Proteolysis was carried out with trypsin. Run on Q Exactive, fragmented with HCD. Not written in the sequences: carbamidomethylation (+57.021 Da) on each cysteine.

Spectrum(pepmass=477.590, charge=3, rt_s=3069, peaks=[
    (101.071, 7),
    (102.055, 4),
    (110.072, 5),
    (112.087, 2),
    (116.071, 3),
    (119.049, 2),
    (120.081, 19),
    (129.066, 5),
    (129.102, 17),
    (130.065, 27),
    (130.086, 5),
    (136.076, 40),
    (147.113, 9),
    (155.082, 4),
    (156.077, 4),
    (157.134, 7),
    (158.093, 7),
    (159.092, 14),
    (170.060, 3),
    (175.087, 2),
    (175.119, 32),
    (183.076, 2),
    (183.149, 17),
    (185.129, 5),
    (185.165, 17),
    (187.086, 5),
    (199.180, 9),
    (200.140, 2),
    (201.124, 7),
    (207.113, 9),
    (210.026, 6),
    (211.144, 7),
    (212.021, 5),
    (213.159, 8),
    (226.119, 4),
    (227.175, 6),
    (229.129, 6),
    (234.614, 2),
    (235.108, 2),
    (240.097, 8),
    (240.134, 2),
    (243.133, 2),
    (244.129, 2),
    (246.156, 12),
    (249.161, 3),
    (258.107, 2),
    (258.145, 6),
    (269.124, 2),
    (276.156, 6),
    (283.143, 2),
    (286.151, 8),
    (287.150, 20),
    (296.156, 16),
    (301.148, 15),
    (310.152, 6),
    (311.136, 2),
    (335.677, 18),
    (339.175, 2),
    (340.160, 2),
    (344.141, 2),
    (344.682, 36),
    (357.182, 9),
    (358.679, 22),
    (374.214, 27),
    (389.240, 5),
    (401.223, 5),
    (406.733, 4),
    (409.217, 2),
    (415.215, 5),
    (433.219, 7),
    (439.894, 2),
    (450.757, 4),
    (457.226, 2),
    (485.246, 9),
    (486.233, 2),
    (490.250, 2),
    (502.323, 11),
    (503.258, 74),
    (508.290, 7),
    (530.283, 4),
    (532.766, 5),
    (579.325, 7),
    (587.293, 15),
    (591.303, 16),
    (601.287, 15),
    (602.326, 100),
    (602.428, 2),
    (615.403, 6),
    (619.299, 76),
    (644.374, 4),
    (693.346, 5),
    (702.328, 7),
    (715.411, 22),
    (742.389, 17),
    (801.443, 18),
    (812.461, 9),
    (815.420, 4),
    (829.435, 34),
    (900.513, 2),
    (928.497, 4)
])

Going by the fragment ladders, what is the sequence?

A neutral mass of 1429.748 Da follows from the precursor at m/z 477.590 with charge 3+.

The y series is read from the C-terminus and starts from water plus a proton (19.018):
y1 175.119: +156.101 = R
y2 246.156: +71.037 = A
y3 374.214: +128.058 = Q
y4 503.258: +129.044 = E
y5 602.326: +99.068 = V
y6 715.411: +113.085 = L/I
y7 812.461: +97.050 = P
Last y ion to MH+: 618.29 = residues left unassigned

Starting from a proton (1.007), the b series reads from the N-terminus:
b2 286.151: +285.144 = a gap consistent with E + R, or V + W
b3 433.219: +147.068 = F
b4 619.299: +186.080 = W
b6 829.435: +210.136 = a gap consistent with L/I + P
b7 928.497: +99.062 = V

These singly charged ions give only part of the sequence: [285.144 Da]FWPLVEQAR. I and L are not distinguished.

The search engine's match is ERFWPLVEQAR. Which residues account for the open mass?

Gap 285.144 -> ER (285.144)
Peptide mass: 1429.747 Da (calculated).

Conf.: 99%
Assigned peaks: {"602.326": "y5", "619.299": "b4", "503.258": "y4", "829.435": "b6", "175.119": "y1", "374.214": "y3", "358.679": "b5++", "715.411": "y6", "120.081": "Imm-F", "801.443": "a6", "185.165": "int(LV-CO)", "183.149": "int(PL-CO)", "591.303": "a4", "601.287": "b4-H2O", "301.148": "b4-H2O++", "159.092": "Imm-W", "246.156": "y2", "485.246": "y4-H2O", "812.461": "y7", "213.159": "int(LV)", "240.097": "int(EQ-H2O)", "286.151": "b2", "433.219": "b3", "158.093": "y1-NH3", "101.071": "Imm-Q", "211.144": "int(PL)", "310.152": "b4++", "229.129": "y2-NH3", "102.055": "a1", "406.733": "y7++", "928.497": "b7", "269.124": "b2-NH3", "486.233": "y4-NH3", "900.513": "a7", "112.087": "Imm-R-NH3", "258.107": "int(EQ)"}